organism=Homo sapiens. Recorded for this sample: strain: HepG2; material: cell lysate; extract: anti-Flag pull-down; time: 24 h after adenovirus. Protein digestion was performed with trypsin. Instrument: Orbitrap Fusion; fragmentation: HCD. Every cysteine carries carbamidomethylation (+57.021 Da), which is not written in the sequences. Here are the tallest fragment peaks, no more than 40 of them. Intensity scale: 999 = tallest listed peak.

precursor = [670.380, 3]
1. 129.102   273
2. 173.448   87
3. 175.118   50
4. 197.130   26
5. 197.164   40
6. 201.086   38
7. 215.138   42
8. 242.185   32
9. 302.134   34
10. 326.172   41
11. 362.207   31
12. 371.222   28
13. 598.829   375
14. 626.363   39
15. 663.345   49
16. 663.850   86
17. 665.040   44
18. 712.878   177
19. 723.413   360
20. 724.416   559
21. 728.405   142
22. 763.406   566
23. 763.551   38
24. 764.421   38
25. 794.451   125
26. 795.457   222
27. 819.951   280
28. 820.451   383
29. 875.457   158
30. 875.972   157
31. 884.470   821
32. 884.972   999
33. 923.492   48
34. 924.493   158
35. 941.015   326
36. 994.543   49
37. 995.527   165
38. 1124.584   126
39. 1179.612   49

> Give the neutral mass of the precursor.
With 1.00728 as the proton mass, (m/z − 1.00728) × 3 = 2008.118 Da.

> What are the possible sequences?
KIEITVEPSQRPGTAINR (confident)

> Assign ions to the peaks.
- y16^2 13C, 884.972
- y16^2, 884.470
- y14^2, 763.406
- y15^2 13C, 820.451
- y11^2, 598.829
- y17^2, 941.015
- y15^2, 819.951
- b7-H2O, 795.457
- y13^2, 712.878
- y9-NH3, 995.527
- y16-H2O^2, 875.457
- y16-NH3^2, 875.972
- y7, 728.405
- y1, 175.118
- y11-NH3, 1179.612
- y12^2, 663.345
- y9-H2O, 994.543
- IT internal, 215.138
- VEP internal, 326.172
- b2, 242.185
- b3, 371.222
- IT-H2O internal, 197.130